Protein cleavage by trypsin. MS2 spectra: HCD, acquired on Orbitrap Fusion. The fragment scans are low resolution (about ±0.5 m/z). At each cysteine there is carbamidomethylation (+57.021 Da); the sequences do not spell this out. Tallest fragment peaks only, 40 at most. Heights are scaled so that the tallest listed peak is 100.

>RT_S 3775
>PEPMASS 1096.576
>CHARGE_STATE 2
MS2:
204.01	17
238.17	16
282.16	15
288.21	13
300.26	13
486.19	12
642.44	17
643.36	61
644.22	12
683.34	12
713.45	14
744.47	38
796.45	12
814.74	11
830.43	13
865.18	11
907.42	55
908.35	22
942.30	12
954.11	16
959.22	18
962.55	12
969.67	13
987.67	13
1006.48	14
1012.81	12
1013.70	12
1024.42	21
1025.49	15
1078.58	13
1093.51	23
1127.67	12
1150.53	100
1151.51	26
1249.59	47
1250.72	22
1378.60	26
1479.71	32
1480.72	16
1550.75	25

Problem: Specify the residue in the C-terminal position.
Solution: R = arginine.

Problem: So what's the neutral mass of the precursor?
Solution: 2191.137 Da [(m/z − 1.00728) × 2].

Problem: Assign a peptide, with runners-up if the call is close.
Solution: VVTLTQATEVGSVYTPEEIR
Match probability: 0.99

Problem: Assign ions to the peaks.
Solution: 288.21 = y2, 643.36 = y5, 744.47 = y6, 907.42 = y7, 1006.48 = y8, 1093.51 = y9, 1150.53 = y10, 1249.59 = y11, 1378.60 = y12, 1479.71 = y13, 1550.75 = y14, 300.26 = b3, 642.44 = b6, 713.45 = b7, 282.16 = b3-18, 796.45 = b8-18, 644.22 = y5 iso1, 908.35 = y7 iso1, 1151.51 = y10 iso1, 1250.72 = y11 iso1, 1480.72 = y13 iso1

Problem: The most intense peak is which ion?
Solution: m/z: 1150.53 | Ion: y10 | Description: the last 10 residues (GSVYTPEEIR), charge 1+

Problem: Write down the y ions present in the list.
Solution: y2, y5, y6, y7, y8, y9, y10, y11, y12, y13 and y14.

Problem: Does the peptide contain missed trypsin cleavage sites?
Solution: No, none.

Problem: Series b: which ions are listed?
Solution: b3, b6 and b7.